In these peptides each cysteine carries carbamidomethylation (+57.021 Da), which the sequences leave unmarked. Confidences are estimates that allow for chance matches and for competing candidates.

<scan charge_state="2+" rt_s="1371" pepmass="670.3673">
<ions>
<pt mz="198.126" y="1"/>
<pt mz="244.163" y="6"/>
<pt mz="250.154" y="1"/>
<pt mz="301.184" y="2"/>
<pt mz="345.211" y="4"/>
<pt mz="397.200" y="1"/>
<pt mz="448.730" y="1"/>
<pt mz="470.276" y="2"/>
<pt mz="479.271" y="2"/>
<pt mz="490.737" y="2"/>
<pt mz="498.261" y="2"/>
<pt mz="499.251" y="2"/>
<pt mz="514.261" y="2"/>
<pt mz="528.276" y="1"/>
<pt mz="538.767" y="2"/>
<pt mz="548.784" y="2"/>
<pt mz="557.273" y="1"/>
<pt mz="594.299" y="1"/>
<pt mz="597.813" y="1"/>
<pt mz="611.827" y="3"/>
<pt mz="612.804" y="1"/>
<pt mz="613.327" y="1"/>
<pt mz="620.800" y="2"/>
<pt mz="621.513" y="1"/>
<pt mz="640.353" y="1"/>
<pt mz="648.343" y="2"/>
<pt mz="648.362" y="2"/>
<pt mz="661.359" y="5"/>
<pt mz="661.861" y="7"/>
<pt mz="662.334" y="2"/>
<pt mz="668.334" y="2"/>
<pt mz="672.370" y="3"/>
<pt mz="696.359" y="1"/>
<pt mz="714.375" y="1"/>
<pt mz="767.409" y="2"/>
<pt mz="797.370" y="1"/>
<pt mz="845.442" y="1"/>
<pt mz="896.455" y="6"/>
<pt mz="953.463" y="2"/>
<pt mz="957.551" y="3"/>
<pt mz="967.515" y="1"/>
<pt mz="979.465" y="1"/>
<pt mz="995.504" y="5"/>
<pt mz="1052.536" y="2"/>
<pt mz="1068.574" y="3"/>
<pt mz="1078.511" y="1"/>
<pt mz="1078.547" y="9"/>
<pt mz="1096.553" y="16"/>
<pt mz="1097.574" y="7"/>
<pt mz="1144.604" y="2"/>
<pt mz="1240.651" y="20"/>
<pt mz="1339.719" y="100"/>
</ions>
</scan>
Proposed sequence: VPADLRDEVTPK (99%)
Modified residues: none
Precursor mass error: +4.3 ppm
Intensity explained: 80%
Bonds covered: 6 of 11
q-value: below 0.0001
Order taken from the database: P2-D4, L5-D7, P11-K12
Labelled peaks:
244.16: y2
345.21: y3
957.55: y8
479.27: y8++
1240.65: y11
767.41: b7
896.46: b8
448.73: b8++
995.50: b9
498.26: b9++
1096.55: b10
548.78: b10++
470.28: y8-H2O++
528.28: y9-NH3++
611.83: y11-H2O++
250.15: b3-H2O
1078.55: b10-H2O
967.52: a9
661.36: p-H2O++
661.86: p-NH3++
1339.72: p
514.26: int LRDE
668.33: int PADLRD

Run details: This sample is of Caulobacter vibrioides NA1000 origin. Recorded for this sample: strain: NA1000; medium: PYE. Cleaved with trypsin. The measurements were made on timsTOF Pro.